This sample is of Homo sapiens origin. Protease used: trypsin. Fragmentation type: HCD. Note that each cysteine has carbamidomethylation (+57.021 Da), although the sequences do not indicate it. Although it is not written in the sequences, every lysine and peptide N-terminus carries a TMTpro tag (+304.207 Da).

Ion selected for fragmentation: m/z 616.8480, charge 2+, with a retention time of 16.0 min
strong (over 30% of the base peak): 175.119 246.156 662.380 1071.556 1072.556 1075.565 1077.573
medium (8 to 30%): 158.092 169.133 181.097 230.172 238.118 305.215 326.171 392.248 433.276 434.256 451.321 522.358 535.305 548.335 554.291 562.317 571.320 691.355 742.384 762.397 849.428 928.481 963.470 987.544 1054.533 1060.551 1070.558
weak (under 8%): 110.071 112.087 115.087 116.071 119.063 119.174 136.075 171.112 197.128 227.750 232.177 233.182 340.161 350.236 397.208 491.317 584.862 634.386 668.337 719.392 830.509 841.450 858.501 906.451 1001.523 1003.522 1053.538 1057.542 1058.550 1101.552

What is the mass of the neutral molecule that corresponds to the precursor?
1231.681 Da [(m/z − 1.00728) × 2].

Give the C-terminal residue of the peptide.
Arginine (R)

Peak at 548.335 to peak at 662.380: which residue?
Between the peaks lies a gap of 114.045, matching asparagine (N), for which the residue mass is 114.043.

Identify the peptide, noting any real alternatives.
SVGNPVEAR
Conf.: very strong, 99%

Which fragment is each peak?
112.087 -> immonium R-NH3, 158.092 -> y1-NH3, 175.119 -> y1, 246.156 -> y2, 305.215 -> cleaved tag, 326.171 -> internal PVE, 392.248 -> b1, 397.208 -> internal PVEA, 491.317 -> b2, 548.335 -> b3, 554.291 -> y5-NH3, 571.320 -> y5, 634.386 -> a4, 662.380 -> b4, 668.337 -> y6-NH3, 742.384 -> y7, 830.509 -> a6, 841.450 -> y8, 858.501 -> b6, 987.544 -> b7

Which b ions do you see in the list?
b1, b2, b3, b4, b6 and b7.